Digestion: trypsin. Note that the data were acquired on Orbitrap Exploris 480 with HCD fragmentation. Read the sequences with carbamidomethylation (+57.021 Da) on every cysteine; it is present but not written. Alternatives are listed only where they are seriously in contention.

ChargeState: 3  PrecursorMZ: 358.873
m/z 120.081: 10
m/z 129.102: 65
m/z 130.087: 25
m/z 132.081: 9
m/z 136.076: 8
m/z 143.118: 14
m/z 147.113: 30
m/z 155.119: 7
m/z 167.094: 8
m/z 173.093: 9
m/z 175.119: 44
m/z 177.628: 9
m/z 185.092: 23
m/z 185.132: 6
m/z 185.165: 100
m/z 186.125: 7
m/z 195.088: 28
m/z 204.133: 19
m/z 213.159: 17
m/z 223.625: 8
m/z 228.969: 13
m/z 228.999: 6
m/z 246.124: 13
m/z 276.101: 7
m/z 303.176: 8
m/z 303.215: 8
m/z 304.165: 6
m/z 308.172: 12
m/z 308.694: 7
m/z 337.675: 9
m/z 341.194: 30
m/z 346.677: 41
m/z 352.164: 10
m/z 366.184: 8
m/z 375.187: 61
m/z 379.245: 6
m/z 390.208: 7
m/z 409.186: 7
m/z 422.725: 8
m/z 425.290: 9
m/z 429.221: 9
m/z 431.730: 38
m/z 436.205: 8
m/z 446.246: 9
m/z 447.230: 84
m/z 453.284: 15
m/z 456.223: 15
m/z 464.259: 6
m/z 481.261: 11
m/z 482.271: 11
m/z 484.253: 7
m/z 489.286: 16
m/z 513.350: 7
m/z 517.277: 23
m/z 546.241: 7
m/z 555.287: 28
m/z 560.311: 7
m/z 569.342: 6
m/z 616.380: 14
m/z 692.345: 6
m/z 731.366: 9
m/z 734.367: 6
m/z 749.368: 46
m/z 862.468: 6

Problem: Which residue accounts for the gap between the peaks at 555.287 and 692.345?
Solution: The gap is 137.058, which matches histidine (H), residue mass 137.059.

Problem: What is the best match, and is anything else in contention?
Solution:
1. IVIGHVDHGK: 0.99

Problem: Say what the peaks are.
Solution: 129.102 y1-H2O; 130.087 y1-NH3; 147.113 y1; 167.094 internal-GH-CO; 185.165 a2; 186.125 y2-H2O; 195.088 internal-GH; 204.133 y2; 213.159 b2; 308.172 internal-IGH; 337.675 y6-H2O^2; 341.194 y3; 346.677 y6^2; 352.164 internal-HVD; 366.184 y7-H2O^2; 375.187 y7^2; 422.725 y8-H2O^2; 431.730 y8^2; 456.223 y4; 481.261 y9^2; 555.287 y5; 692.345 y6; 731.366 y7-H2O; 749.368 y7

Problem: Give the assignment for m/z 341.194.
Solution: The identity of the m/z 341.194 peak is y3: the last 3 residues (HGK), charge 1+.

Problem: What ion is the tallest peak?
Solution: The peak at m/z 185.165 is a2: the first 2 residues (IV), charge 1+, minus CO.